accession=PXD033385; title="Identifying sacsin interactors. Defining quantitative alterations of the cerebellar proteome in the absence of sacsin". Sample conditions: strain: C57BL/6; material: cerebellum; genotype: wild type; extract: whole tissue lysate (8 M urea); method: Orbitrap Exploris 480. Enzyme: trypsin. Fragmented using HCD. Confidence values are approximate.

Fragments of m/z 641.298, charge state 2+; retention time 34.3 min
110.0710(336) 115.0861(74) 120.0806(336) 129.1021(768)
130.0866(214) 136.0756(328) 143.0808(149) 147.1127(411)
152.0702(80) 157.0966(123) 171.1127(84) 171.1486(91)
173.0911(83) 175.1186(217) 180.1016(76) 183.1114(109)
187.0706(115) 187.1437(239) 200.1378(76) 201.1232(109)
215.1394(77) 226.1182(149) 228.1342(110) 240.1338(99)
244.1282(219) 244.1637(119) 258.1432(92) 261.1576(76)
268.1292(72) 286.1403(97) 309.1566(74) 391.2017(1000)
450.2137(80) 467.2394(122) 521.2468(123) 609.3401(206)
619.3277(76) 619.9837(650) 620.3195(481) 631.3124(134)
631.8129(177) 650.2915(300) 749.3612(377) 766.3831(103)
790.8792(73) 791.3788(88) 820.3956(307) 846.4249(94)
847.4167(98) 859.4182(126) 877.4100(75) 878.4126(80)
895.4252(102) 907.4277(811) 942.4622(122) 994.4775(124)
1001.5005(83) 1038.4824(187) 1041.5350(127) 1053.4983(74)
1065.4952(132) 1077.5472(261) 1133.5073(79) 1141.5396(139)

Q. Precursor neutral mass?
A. First m/z − 1.00728, then × 2: 1280.581 Da.

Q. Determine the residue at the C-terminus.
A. Arginine, i.e. R.

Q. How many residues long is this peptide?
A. 13 residues long.

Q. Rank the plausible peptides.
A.
#1 AATMSAVEAATCR [almost certain]

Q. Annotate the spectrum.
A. 175.1186 [y1], 450.2137 [y4], 521.2468 [y5], 650.2915 [y6], 749.3612 [y7], 820.3956 [y8], 907.4277 [y9], 1038.4824 [y10], 143.0808 [b2], 244.1282 [b3], 226.1182 [b3-H2O], 115.0861 [a2], 240.1338 [SAV-H2O internal], 258.1432 [SAV internal]

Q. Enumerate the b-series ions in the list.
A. b2 and b3.

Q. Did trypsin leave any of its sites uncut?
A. None present.